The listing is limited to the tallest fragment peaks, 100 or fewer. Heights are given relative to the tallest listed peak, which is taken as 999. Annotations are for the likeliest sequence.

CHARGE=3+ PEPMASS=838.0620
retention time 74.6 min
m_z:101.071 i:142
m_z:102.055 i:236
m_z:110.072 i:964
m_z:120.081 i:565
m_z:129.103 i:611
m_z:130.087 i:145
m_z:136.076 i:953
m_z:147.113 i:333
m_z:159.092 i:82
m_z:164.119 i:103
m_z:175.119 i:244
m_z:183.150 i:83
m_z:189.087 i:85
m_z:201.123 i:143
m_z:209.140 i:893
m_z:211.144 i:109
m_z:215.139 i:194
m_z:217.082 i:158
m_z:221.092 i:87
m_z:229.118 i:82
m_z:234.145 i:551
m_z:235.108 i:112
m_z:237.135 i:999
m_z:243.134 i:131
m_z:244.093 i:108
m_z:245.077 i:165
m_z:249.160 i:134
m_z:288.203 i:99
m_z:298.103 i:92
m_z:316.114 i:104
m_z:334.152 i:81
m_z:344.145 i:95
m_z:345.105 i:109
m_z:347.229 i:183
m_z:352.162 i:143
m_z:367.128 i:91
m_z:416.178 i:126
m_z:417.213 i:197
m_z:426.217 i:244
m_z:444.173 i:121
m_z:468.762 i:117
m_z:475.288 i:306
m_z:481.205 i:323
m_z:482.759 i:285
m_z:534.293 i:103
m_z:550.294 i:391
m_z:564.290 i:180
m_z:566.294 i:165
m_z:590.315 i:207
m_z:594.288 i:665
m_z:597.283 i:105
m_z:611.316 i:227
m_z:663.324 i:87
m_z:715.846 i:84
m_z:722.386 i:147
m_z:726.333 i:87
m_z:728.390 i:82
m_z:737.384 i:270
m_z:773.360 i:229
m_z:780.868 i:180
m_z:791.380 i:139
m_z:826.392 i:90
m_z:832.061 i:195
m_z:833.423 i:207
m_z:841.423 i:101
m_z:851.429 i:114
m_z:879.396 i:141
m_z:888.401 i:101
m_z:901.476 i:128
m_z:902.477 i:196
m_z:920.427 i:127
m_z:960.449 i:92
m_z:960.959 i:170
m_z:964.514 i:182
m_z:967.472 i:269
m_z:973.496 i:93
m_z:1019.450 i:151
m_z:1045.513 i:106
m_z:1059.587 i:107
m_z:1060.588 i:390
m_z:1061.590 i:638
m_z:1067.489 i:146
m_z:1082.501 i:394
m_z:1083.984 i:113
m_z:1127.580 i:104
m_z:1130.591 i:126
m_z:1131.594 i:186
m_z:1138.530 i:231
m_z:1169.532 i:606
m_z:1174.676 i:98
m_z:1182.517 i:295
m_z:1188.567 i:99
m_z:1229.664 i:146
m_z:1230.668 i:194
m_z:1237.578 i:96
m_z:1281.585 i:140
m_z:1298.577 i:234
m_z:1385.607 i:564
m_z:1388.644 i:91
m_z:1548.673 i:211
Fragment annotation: y1 +K (147.113), y2 +S (234.145), y3 +I (347.229), y4 +Q (475.288), y5 +D (590.315), y6 +F (737.384), y8 +ET (967.472), y9 +D (1082.501), y10 +S (1169.532), y11 +E (1298.577), y12 +S (1385.607), y13 +Y (1548.673), y19^2+ (1138.530), b2 +HV (237.135), b3 +D (352.162), b4 +E (481.205), b5 +I (594.288), b6 +K (722.386), b7 +E (851.429), b7^2+ (426.217), b8 +L (964.514), b8^2+ (482.759), b9 +Y (1127.580), b9^2+ (564.290), b12^2+ +SES (715.846), b13^2+ +D (773.360), b15^2+ +ET (888.401), b17^2+ +FD (1019.450), y1-H2O (129.103), y1-NH3 (130.087), b3-H2O (334.152), b7-H2O (833.423), b7-H2O^2+ (417.213), b11-H2O^2+ (663.324), b15-H2O^2+ (879.396), a2 (209.140), a5 (566.294), p-H2O^3+ (832.061), int(SE-CO) (189.087), int(IS) (201.123), int(EI-CO) (215.139), int(SE) (217.082), int(EI) (243.134), int(DQ) (244.093), int(DE) (245.077), int(VDE) (344.145), int(KELY) (534.293), immonium Q (101.071), immonium E (102.055), immonium H (110.072), immonium F (120.081), immonium Y (136.076)
Shortlist:
* HVDEIKELYSESDETFDQISK (99%)
Formula: C109H166N26O42; Precursor error: -0.4 ppm; Taxon: Homo sapiens; Neutral mass: 2511.164 Da

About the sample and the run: The origin of the sample is Homo sapiens. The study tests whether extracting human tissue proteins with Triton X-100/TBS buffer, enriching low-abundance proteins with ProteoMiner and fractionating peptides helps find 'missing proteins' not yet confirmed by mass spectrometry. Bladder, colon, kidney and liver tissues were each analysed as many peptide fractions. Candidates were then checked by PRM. Experimental condition: material: bladder tissue; method: LC-MS/MS, Q Exactive HF. Digested with trypsin. For these spectra the fragmentation method was HCD.